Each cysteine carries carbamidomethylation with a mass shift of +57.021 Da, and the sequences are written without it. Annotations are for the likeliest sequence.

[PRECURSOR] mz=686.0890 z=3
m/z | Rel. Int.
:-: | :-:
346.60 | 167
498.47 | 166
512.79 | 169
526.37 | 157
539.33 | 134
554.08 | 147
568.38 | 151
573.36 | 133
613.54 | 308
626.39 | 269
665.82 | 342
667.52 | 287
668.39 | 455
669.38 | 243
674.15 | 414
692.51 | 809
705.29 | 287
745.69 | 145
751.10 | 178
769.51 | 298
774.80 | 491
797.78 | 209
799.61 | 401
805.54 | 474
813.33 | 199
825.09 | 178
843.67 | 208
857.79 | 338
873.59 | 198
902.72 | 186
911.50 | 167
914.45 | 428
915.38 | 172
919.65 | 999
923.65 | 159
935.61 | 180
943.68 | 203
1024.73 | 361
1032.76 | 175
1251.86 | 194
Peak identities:
mz,ion
919.65,y8
692.51,y6
805.54,y7
674.15,b14-18^2
1024.73,b11
665.82,y12^2
769.51,a9
626.39,b13^2
797.78,b9
843.67,y16^2
943.68,y18^2
1251.86,b13
902.72,y8-17
751.10,y14^2
1032.76,y9
512.79,b11^2
911.50,b10
539.33,b6-17
573.36,y10^2
Top hit: GISLANAVANILNLPVVVIR[Label:13C(6)15N(4)] (0.99)
Elemental formula: C87[13C]6H164N22[15N]4O25; Error: +0.4 ppm; Share of listed intensity explained: 53%; Backbone bonds with an ion: 10 of 19; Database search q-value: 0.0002; Organism: Staphylococcus aureus; Precursor neutral mass: 2055.245 Da

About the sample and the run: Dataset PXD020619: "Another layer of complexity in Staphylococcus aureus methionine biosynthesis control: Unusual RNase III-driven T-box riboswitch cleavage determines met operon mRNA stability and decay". Source species: Staphylococcus aureus subsp. aureus str. Newman. Sample conditions: strain: Newman; material: cells; medium: chemically defined medium without methionine; treatment: methionine addition after methionine deprivation; dose: 10 mM methionine. Cleaved with trypsin. The fragment scans are low resolution (about ±0.5 m/z).